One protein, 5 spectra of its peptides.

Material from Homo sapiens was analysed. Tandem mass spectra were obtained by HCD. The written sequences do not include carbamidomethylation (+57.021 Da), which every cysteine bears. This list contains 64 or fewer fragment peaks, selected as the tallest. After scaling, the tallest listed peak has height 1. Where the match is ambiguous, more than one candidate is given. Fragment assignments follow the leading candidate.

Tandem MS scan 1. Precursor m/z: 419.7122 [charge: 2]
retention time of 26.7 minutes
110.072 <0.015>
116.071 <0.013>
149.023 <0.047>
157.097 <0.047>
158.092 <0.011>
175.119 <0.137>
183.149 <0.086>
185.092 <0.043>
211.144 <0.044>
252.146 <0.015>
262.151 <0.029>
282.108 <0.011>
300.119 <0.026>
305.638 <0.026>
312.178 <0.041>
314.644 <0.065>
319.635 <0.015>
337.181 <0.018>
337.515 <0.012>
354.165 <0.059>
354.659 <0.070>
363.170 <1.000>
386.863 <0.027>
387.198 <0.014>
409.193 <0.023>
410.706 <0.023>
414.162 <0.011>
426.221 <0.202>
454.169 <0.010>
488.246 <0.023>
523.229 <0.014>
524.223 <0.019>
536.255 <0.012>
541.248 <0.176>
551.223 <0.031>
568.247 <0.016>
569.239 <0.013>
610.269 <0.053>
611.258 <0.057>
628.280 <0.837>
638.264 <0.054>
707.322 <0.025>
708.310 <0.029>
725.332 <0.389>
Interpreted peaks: y1 (175.119), y2 (312.178), y3 (426.221), y4 (541.248), y5 (628.280), y5++ (314.644), y6 (725.332), y6++ (363.170), b2 (211.144), y1-NH3 (158.092), y3-NH3 (409.193), y4-NH3 (524.223), y5-H2O (610.269), y5-NH3 (611.258), y5-H2O++ (305.638), y6-H2O (707.322), y6-NH3 (708.310), y6-H2O++ (354.165), y6-NH3++ (354.659), a2 (183.149), prec-H2O++ (410.706), internal-PS-CO (157.097), internal-PS (185.092), internal-PSD-H2O (282.108), internal-PSD (300.119), internal-PSDN (414.162), internal-SDNH (454.169), internal-PSDNH (551.223), immonium H (110.072)
Sequence: LPSDNHR
Match confidence: 99%
Lower-ranked matches: none close

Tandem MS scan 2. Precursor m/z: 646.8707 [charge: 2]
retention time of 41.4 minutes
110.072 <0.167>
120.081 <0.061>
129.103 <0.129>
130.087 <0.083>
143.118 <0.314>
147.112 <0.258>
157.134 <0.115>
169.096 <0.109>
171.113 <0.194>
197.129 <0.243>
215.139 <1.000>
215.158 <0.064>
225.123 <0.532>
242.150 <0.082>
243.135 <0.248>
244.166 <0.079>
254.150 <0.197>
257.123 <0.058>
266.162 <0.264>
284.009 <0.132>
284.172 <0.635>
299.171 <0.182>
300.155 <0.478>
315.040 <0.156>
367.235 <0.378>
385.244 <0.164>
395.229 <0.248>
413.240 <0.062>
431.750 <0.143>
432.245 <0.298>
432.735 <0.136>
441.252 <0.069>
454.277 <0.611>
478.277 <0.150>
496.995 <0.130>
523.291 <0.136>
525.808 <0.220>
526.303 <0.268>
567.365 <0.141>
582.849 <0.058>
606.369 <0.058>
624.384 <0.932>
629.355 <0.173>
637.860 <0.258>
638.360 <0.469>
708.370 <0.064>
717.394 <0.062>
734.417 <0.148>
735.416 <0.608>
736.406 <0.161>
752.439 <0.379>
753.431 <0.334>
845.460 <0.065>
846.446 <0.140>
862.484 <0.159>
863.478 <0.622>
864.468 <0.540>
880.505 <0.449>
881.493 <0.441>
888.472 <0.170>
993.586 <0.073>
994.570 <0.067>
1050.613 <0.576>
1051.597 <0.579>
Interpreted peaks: y1 (147.112), y2 (284.172), y4 (454.277), y5 (567.365), y6 (624.384), y7 (752.439), y8 (880.505), y9 (993.586), y10 (1050.613), y10++ (525.808), b2 (243.135), b3 (300.155), b4 (413.240), y1-H2O (129.103), y1-NH3 (130.087), y2-H2O (266.162), y7-NH3 (735.416), y8-NH3 (863.478), y8-NH3++ (432.245), b2-H2O (225.123), b4-H2O (395.229), b5-H2O (523.291), b7-H2O (708.370), a2 (215.139), a4 (385.244), prec-H2O++ (637.860), prec-NH3++ (638.360), internal-LG-CO (143.118), internal-LG (171.113), internal-LQ (242.150), internal-QQ (257.123), internal-GLQ (299.171), immonium H (110.072)
Sequence: ELGLQQGIGLHK
Match confidence: 99%
Lower-ranked matches: none close

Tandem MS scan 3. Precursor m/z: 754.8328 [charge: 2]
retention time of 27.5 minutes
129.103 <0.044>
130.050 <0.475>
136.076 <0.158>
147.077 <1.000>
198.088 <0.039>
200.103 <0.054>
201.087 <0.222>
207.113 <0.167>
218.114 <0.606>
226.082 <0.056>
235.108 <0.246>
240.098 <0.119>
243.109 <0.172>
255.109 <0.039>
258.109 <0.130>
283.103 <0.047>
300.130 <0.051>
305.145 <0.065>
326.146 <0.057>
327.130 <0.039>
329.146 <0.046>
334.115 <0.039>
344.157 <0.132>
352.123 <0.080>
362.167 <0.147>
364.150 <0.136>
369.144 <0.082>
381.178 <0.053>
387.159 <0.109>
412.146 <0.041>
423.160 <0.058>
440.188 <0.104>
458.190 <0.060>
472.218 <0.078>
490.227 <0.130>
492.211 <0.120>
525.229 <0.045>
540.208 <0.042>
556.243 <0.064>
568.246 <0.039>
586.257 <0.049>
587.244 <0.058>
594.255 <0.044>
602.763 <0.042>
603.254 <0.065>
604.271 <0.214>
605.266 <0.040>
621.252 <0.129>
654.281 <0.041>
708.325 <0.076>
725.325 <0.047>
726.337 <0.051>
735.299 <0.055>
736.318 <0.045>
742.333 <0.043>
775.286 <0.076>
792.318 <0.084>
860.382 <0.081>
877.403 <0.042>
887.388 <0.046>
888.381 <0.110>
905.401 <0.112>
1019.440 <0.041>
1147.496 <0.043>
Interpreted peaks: y1 (147.077), y2 (218.114), y3 (305.145), y4 (362.167), y5 (490.227), y6 (604.271), b2 (235.108), b3 (364.150), b4 (492.211), b5 (621.252), b6 (735.299), b7 (792.318), b8 (905.401), b9 (1019.440), b10 (1147.496), y1-NH3 (130.050), y2-H2O (200.103), y2-NH3 (201.087), y4-H2O (344.157), y5-H2O (472.218), y6-H2O (586.257), y6-NH3 (587.244), b7-NH3 (775.286), b8-H2O (887.388), b8-NH3 (888.381), a2 (207.113), a8 (877.403), internal-EQ-H2O (240.098), internal-NQ (243.109), internal-EQ (258.109), internal-NQG (300.130), internal-AEQ (329.146), internal-NQGS (387.159), internal-AEQE (458.190), immonium Y (136.076)
Sequence: YAEQENGINQGSAQ
Match confidence: 99%
Lower-ranked matches: none close

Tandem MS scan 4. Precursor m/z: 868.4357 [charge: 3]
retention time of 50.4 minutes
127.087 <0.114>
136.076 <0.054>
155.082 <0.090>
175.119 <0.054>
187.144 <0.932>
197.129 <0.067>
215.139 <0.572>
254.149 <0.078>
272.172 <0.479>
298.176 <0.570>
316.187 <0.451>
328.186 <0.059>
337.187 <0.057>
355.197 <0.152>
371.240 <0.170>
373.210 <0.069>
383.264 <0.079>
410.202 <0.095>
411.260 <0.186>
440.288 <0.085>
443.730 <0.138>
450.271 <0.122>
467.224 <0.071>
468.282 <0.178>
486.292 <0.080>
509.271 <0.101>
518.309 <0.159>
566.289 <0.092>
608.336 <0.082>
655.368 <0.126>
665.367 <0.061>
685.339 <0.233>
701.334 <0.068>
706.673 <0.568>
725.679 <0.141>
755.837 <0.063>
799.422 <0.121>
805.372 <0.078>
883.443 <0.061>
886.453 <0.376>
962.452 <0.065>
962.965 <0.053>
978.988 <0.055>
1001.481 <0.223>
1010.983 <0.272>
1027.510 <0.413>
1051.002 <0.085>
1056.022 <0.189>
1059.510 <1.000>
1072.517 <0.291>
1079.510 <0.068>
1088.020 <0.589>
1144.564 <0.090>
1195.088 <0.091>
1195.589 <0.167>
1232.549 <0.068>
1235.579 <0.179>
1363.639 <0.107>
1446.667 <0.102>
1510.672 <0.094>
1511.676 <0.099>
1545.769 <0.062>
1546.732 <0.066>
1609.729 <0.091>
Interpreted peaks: y1 (175.119), y2 (272.172), y3 (371.240), y4 (518.309), y5 (655.368), y5++ (328.186), y7 (799.422), y8 (886.453), y8++ (443.730), y9 (1001.481), y10 (1072.517), y11 (1235.579), y12 (1363.639), y13 (1510.672), y13++ (755.837), y14 (1609.729), y14++ (805.372), y17++ (962.452), y18++ (1010.983), y19++ (1059.510), y20++ (1088.020), y21++ (1144.564), y22++ (1195.088), b2 (215.139), b3 (316.187), b5 (486.292), y13-CH4SO (1446.667), y18-CH4SO++ (978.988), y19-CH4SO++ (1027.510), y19-NH3++ (1051.002), y20-CH4SO++ (1056.022), y20-NH3++ (1079.510), b2-H2O (197.129), b3-H2O (298.176), b4-H2O (411.260), b5-H2O (468.282), a2 (187.144), internal-GP-CO (127.087), internal-GP (155.082), internal-PPSQ (410.202), internal-PPSQV (509.271), internal-PPSQVV (608.336), immonium Y (136.076), y22++ M+1 (1195.589), y13 M+1 (1511.676)
Sequence: TLTLGPPSQVVM(ox)QYADSGSHFVPR
Match confidence: 99%
Lower-ranked matches: none close

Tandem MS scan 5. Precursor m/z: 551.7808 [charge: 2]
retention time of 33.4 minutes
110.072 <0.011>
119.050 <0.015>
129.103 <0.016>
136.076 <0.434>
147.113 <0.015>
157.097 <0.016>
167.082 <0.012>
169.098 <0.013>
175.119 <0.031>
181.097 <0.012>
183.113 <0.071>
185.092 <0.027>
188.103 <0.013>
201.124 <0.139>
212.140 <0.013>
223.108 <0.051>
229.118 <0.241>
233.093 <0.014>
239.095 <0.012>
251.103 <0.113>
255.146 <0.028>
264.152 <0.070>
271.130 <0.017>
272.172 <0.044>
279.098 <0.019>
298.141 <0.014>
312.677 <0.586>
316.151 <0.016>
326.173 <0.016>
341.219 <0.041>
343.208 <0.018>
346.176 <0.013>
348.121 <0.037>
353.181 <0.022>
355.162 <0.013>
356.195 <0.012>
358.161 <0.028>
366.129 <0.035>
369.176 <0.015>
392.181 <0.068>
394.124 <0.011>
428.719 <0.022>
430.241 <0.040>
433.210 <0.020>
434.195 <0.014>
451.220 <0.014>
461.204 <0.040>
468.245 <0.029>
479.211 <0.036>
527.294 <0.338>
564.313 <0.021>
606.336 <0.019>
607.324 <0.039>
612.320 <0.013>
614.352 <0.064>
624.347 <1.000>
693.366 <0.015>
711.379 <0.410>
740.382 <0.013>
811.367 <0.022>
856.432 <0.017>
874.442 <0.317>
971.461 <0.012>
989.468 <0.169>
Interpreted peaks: y1 (175.119), y2 (272.172), y3 (343.208), y4 (430.241), y5 (527.294), y5++ (264.152), y6 (624.347), y6++ (312.677), y7 (711.379), y7++ (356.195), y8 (874.442), y9 (989.468), b2 (229.118), b3 (392.181), b4 (479.211), y2-NH3 (255.146), y6-H2O (606.336), y6-NH3 (607.324), y7-H2O (693.366), y8-H2O (856.432), y8-H2O++ (428.719), y9-H2O (971.461), b4-H2O (461.204), a2 (201.124), a4 (451.220), internal-SP-CO (157.097), internal-SP-H2O (167.082), internal-AP (169.098), internal-SP (185.092), internal-YS-CO (223.108), internal-YS-H2O (233.093), internal-YS (251.103), internal-DY (279.098), internal-DYS-H2O (348.121), internal-PPSA (353.181), internal-DYS (366.129), internal-SPPS (369.176), immonium Y (136.076)
Sequence: LDYSPPSAPR
Match confidence: 99%
Lower-ranked matches: none close

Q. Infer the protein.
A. Ataxin-1 (ATXN1, P54253).

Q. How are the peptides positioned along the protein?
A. LPSDNHR (33-39), ELGLQQGIGLHK (68-79), LDYSPPSAPR (85-94), TLTLGPPSQVVMQYADSGSHFVPR (280-303), YAEQENGINQGSAQ (723-736).

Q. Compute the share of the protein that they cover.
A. Coverage 8% (67/815 residues).